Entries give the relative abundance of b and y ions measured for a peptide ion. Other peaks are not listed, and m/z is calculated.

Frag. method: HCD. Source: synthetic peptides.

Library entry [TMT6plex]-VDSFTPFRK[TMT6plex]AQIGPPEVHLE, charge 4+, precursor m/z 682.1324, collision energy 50
444.266 <100>(b2) 531.298 <68>(b3) 579.335 <59>(b11^3) 636.037 <56>(b13^3) 678.366 <48>(b4) 779.414 <40>(b5) 329.239 <31>(b1) 148.060 <24>(y1) 868.498 <24>(b11^2) 668.387 <19>(b14^3)
398.203 <16>(y3) 261.145 <15>(y2) 617.029 <14>(b12^3) 804.469 <13>(b10^2) 617.354 <11>(y14^3) 953.551 <11>(b13^2) 1023.535 <8>(b7) 362.187 <7>(y6^2) 590.322 <7>(b8^2) 732.411 <7>(y17^3)
925.040 <7>(b12^2) 536.648 <6>(b10^3) 768.951 <6>(b9^2) 925.528 <5>(y14^2) 1024.578 <5>(y16^2) 1179.636 <5>(b8) 743.753 <4>(b16^3) 512.969 <3>(b9^3) 700.738 <3>(b15^3) 773.943 <2>(y12^2)

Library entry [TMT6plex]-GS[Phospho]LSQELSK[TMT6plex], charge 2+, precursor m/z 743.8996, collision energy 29
463.308 <100>(y2) 576.392 <97>(y3) 376.276 <91>(y1) 1033.609 <70>(y7) 920.525 <67>(y6) 705.434 <64>(y4) 454.190 <60>(b2) 287.192 <54>(b1) 833.493 <41>(y5) 911.407 <25>(b6)
1024.491 <15>(b7) 654.306 <12>(b4) 782.365 <11>(b5) 567.274 <10>(b3)

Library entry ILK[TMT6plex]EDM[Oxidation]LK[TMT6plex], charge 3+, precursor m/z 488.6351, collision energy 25
488.273 <100>(b6^2) 619.365 <99>(y6^2) 376.276 <92>(y1) 489.360 <69>(y2) 636.395 <31>(y3) 227.175 <21>(b2) 414.755 <21>(b5^2) 584.433 <20>(b3) 318.701 <18>(y3^2) 751.422 <17>(y4)
292.720 <16>(b3^2) 713.476 <15>(b4) 675.907 <14>(y7^2) 828.503 <13>(b5) 376.215 <10>(y4^2) 544.815 <9>(b7^2) 880.465 <7>(y5) 357.242 <6>(b4^2) 440.736 <4>(y5^2) 975.538 <3>(b6)

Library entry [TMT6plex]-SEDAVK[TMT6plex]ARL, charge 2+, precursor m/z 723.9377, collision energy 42
561.272 <100>(b3) 886.604 <65>(y6) 317.202 <28>(b1) 632.309 <28>(b4) 443.805 <25>(y6^2) 731.377 <21>(b5) 446.245 <20>(b2) 658.390 <16>(b8^2) 1001.630 <16>(y7) 544.821 <13>(b6^2)
359.240 <12>(y3) 288.203 <10>(y2) 580.340 <10>(b7^2) 1130.673 <10>(y8) 1088.635 <7>(b6) 501.319 <5>(y7^2)

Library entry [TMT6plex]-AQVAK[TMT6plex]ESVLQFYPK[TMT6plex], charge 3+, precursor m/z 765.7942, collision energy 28
756.961 <100>(b10^2) 473.328 <95>(y2) 636.392 <89>(y3) 830.495 <58>(b11^2) 692.932 <53>(b9^2) 912.027 <37>(b12^2) 586.856 <29>(b7^2) 783.460 <29>(y4) 543.340 <21>(b6^2) 911.519 <21>(y5)
1024.603 <13>(y6) 376.276 <11>(y1) 301.207 <8>(b1) 478.818 <8>(b5^2) 429.266 <5>(b2) 528.334 <5>(b3) 849.006 <5>(y10^2) 884.524 <5>(y11^2) 934.058 <5>(y12^2) 998.088 <5>(y13^2)
599.371 <3>(b4) 1210.703 <3>(y8)

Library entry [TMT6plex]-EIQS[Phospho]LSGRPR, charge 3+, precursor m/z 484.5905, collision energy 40
359.213 <100>(b1) 472.297 <99>(b2) 175.119 <78>(y1) 600.355 <69>(b3) 272.172 <62>(y2) 572.326 <46>(y5) 485.294 <30>(y4) 343.209 <26>(y6^2) 286.667 <22>(y5^2) 243.151 <13>(y4^2)

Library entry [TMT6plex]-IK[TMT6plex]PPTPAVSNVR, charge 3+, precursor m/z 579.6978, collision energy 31
498.336 <100>(b5^2) 350.760 <74>(b2^2) 742.421 <68>(y7) 1037.574 <49>(y10) 697.919 <41>(y11^2) 732.453 <31>(b10^2) 582.381 <27>(b7^2) 519.291 <23>(y10^2) 781.987 <22>(b11^2) 175.119 <21>(y1)
631.915 <19>(b8^2) 343.254 <17>(b1) 399.286 <14>(b3^2) 675.431 <14>(b9^2) 700.512 <13>(b2) 371.714 <11>(y7^2) 940.521 <10>(y9) 645.368 <7>(y6) 995.665 <5>(b5) 475.262 <4>(y4)
843.468 <4>(y8) 274.187 <2>(y2)

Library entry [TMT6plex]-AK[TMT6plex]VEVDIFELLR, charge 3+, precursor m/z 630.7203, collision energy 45
550.839 <100>(b6^2) 175.119 <38>(y1) 790.482 <28>(y6) 607.381 <19>(b7^2) 443.792 <18>(b4^2) 401.287 <13>(y3) 301.207 <8>(b1) 329.736 <7>(b2^2) 1100.672 <7>(b6) 677.398 <6>(y5)
680.916 <6>(b8^2) 1004.578 <6>(y8) 379.270 <5>(b3^2) 493.326 <5>(b5^2) 905.509 <5>(y7) 1133.620 <5>(y9) 288.203 <4>(y2) 530.330 <4>(y4) 745.437 <4>(b9^2) 1232.688 <4>(y10)
658.465 <2>(b2) 886.576 <2>(b4) 1213.756 <2>(b7) 757.534 <1>(b3) 795.477 <1>(y11^2)

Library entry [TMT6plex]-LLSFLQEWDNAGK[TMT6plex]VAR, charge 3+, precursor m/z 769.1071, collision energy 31
472.796 <100>(y7^2) 623.349 <28>(y9^2) 982.034 <25>(y15^2) 343.254 <24>(b1) 1060.624 <20>(b7) 1361.730 <19>(b9) 925.492 <17>(y14^2) 175.119 <16>(y1) 690.439 <16>(b4) 1066.101 <16>(b15^2)
456.338 <15>(b2) 803.523 <15>(b5) 931.581 <9>(b6) 543.370 <8>(b3) 415.774 <7>(y6^2) 808.441 <7>(y12^2) 881.976 <7>(y13^2) 1059.611 <7>(y8) 751.899 <6>(y11^2) 944.584 <6>(y7)
687.870 <5>(y10^2) 1030.583 <5>(b14^2) 1245.690 <5>(y9) 380.256 <4>(y5^2) 530.309 <4>(y8^2) 1246.703 <4>(b8) 246.156 <3>(y2) 345.224 <3>(y3) 981.048 <3>(b13^2) 1374.733 <3>(y10)
830.541 <2>(y6) 351.745 <1>(y4^2) 1502.791 <1>(y11)

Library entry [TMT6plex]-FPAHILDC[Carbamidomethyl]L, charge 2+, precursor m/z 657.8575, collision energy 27
512.295 <100>(b7^2) 341.697 <67>(b4^2) 398.239 <63>(b5^2) 592.310 <54>(b8^2) 454.781 <36>(b6^2) 682.387 <36>(b4) 292.133 <35>(y2) 795.471 <32>(b5) 545.328 <21>(b3) 520.244 <18>(y4)
407.159 <16>(y3) 908.556 <14>(b6) 377.239 <13>(b1) 633.328 <10>(y5) 1023.582 <10>(b7) 938.476 <5>(y8) 770.387 <4>(y6)

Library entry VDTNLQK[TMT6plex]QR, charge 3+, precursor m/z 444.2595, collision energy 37
616.351 <100>(y8^2) 558.838 <96>(y7^2) 175.119 <87>(y1) 508.314 <31>(y6^2) 215.103 <30>(b2) 451.293 <24>(y5^2) 394.751 <18>(y4^2) 788.494 <9>(y4) 303.178 <8>(y2) 330.721 <8>(y3^2)
901.578 <7>(y5) 660.435 <6>(y3)

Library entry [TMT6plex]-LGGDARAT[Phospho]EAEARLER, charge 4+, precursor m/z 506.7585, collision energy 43
322.696 <100>(y5^2) 572.324 <92>(b4) 175.119 <50>(y1) 422.735 <24>(y7^2) 417.246 <23>(y3) 457.297 <15>(b3) 343.254 <14>(b1) 400.235 <13>(b6^2) 487.257 <11>(y8^2) 304.162 <10>(y2)
643.361 <8>(b5) 400.276 <4>(b2) 387.217 <3>(y6^2) 287.177 <2>(y4^2) 435.753 <2>(b7^2)

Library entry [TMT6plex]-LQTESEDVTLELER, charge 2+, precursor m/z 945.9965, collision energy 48
175.119 <100>(y1) 343.254 <65>(b1) 471.313 <37>(b2) 417.246 <25>(y3) 1032.505 <25>(b7) 701.403 <18>(b4) 572.361 <13>(b3) 304.162 <11>(y2) 859.488 <11>(y7) 788.435 <7>(b5)
659.372 <5>(y5) 760.420 <5>(y6) 917.478 <5>(b6) 546.288 <4>(y4) 1131.573 <3>(b8) 974.515 <2>(y8) 1103.558 <1>(y9) 1190.590 <1>(y10)

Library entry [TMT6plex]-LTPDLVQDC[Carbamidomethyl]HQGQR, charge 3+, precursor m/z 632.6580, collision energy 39
656.382 <100>(b4) 444.302 <37>(b2) 769.466 <35>(b5) 360.199 <21>(y3) 488.258 <21>(y4) 785.347 <18>(y6) 343.254 <16>(b1) 175.119 <14>(y1) 900.374 <14>(y7) 625.316 <13>(y5)
1028.433 <13>(y8) 313.162 <9>(y5^2) 868.534 <8>(b6) 393.177 <7>(y6^2) 1127.501 <3>(y9) 303.178 <2>(y2) 450.691 <2>(y7^2) 514.720 <2>(y8^2) 564.254 <2>(y9^2) 1111.620 <2>(b8)